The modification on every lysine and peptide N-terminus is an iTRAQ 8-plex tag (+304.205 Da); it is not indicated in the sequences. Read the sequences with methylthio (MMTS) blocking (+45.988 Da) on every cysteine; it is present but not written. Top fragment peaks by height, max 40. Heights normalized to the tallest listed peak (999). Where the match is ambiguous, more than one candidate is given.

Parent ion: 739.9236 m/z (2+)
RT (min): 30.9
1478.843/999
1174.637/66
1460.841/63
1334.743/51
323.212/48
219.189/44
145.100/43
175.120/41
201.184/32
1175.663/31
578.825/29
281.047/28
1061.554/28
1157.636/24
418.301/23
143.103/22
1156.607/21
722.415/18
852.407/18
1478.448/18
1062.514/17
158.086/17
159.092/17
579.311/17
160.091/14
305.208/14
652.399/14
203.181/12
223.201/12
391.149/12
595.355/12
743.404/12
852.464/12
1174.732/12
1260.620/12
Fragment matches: nothing assigned
Assignment: unknown
Measured neutral mass: 1477.833 Da

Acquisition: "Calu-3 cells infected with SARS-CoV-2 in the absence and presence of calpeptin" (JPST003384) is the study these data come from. The sample originates from Homo sapiens. The sample: strain: Calu-3; material: cells. Proteins were cut into peptides with trypsin. What were the spectra measured on? TripleTOF 5600.